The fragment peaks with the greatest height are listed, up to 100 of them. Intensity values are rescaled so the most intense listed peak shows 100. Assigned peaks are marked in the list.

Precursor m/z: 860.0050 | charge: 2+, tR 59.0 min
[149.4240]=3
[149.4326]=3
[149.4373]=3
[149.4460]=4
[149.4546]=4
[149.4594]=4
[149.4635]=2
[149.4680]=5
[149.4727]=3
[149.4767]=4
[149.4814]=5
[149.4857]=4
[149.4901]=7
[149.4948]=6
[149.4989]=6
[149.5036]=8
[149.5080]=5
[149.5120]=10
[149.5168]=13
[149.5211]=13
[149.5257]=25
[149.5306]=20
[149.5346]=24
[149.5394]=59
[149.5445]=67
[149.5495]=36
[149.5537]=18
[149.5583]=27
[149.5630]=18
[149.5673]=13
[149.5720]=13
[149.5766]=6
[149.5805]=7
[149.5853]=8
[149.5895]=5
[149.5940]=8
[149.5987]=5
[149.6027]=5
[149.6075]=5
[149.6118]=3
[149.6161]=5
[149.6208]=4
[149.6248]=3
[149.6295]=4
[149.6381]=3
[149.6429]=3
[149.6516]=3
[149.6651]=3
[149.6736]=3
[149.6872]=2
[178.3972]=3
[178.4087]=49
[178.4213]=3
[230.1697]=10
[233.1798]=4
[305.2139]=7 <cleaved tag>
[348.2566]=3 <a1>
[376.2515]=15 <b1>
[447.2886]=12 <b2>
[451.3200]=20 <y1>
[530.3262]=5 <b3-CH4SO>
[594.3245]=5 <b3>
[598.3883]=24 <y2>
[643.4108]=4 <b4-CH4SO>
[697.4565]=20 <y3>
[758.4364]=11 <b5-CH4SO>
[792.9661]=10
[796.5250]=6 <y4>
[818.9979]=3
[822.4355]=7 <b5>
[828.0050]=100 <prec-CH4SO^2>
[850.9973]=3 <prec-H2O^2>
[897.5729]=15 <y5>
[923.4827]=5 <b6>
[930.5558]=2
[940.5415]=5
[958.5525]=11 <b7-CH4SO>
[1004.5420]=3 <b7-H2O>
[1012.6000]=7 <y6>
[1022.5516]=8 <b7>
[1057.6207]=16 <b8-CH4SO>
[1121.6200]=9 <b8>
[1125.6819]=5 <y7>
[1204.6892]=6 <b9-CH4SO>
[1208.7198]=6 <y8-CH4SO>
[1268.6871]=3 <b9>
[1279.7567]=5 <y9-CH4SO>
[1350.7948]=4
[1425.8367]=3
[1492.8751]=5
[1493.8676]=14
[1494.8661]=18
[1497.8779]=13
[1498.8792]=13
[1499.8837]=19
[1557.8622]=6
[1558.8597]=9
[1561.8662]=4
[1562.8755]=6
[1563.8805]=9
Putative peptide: [TMTpro]-AAM[Oxidation]LDTVVFK[TMTpro], 99%
PTMs: a TMTpro tag on the N-terminus, oxidation on M3 and a TMTpro tag on K10
Elemental formula: C66[13C]14H133N13[15N]4O21S
Precursor mass error: +1.2 ppm
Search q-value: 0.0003
Protein: 26S proteasome non-ATPase regulatory subunit 14 (PSMD14, O00487)
Precursor neutral mass: 1717.995 Da
Cleavage: one end was not made by the enzyme
Order not fixed by the main ion series: none

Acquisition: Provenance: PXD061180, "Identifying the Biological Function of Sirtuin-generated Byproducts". Derived from Homo sapiens. Sample details: strain: HCT116; material: cell lysate; extract: soluble fraction after 48-58 °C heat gradient; multiplexed treatments: water control, O-acetyl-ADP-ribose, ADP-ribose, nicotinamide, NAD, AMP (1 mM each). The proteins were cleaved with trypsin. Peptides were fragmented with HCD and the spectra were recorded on Orbitrap Fusion Lumos.